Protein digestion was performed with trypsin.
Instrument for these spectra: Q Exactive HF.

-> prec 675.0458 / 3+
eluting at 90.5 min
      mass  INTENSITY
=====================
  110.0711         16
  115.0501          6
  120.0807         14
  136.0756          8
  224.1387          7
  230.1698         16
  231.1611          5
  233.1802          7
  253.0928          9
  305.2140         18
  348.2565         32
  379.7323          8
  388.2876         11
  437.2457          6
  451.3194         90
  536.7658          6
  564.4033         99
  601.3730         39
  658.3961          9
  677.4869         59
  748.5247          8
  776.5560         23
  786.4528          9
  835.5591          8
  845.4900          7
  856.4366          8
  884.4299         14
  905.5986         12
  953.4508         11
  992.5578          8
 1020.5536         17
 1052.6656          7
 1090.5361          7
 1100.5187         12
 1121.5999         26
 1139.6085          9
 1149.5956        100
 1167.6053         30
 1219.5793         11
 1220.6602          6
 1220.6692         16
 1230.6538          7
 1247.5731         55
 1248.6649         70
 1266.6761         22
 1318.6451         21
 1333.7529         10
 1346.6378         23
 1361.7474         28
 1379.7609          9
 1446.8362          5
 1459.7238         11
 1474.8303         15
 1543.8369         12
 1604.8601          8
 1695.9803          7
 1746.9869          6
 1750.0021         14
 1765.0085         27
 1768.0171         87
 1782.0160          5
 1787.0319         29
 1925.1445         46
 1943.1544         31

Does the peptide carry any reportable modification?
Yes (a TMTpro tag on the N-terminus, phosphorylation on S3 and a TMTpro tag on K12).

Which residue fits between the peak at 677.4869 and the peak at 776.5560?
The gap is 99.0691, which matches valine (V), residue mass 99.0684.

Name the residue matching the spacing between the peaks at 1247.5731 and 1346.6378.
They sit 99.0647 apart, and that matches valine (V) (residue mass 99.0684).

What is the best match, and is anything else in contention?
{"[+304.2071]-RAS[+79.9663]GQSFEVILK[+304.2071]": "confident"}

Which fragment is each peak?
b8-H3PO4 = 1149.5956 | y2 = 564.4033 | y1 = 451.3194 | b9-H3PO4 = 1248.6649 | y3 = 677.4869 | b8 = 1247.5731 | b3-H3PO4 = 601.3730 | b10-H3PO4 = 1361.7474 | y4 = 776.5560 | b9 = 1346.6378 | a9 = 1318.6451 | whole tag = 305.2140 | b7-H3PO4 = 1020.5536 | b11-H3PO4 = 1474.8303 | b5 = 884.4299 | imm(F) = 120.0807 | b7-H2O = 1100.5187 | y5 = 905.5986 | a8 = 1219.5793 | b10 = 1459.7238 | b6-H2O = 953.4508 | b5-H3PO4 = 786.4528 | b4-H3PO4 = 658.3961 | a5 = 856.4366 | y6 = 1052.6656 | b6-H3PO4++ = 437.2457 | b1++ = 231.1611

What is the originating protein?
Stathmin-3 (Stmn3, Q9JHU6), residues 48 to 59.